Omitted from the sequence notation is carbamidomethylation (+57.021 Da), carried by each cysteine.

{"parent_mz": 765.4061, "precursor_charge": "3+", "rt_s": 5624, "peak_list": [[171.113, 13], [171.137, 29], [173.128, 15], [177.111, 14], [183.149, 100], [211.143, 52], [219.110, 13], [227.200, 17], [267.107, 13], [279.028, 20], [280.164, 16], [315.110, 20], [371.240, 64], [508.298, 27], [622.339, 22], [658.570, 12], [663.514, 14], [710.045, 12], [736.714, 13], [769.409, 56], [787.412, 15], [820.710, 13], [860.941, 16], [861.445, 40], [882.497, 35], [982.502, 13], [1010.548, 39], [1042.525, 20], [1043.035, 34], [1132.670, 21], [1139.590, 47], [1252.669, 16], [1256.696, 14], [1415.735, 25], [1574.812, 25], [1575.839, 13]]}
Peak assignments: 183.149 = a2 | 211.143 = b2 | 371.240 = y3 | 508.298 = y4 | 622.339 = y5 | 769.409 = y6 | 787.412 = y13++ | 860.941 = y14++ | 861.445 = b8-H2O | 882.497 = y7 | 1010.548 = y8 | 1042.525 = b9 | 1139.590 = y9 | 1252.669 = y10 | 1415.735 = y11
Call: PLYSLFGTYLEQLFNHPVR, probability 99%
Precursor error: +3.0 ppm; Matched intensity: 62%; Backbone bonds with an ion: 12 of 18; Protein match: Uncharacterized protein, isoform C (anon-WO0118547.268, A0A0S0WGR0); Location: 70-88; Measured neutral mass: 2293.196 Da; Residues whose order the peaks leave open: P1-L2, Y3-L5, G7-T8, P17-R19

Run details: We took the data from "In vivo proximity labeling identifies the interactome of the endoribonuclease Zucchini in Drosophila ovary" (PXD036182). The origin of the sample is Drosophila melanogaster. Sample details: material: ovary; extract: streptavidin-enriched biotinylated peptides. The peptides result from digestion with trypsin. The spectra come from Orbitrap Eclipse, and fragmentation was by HCD.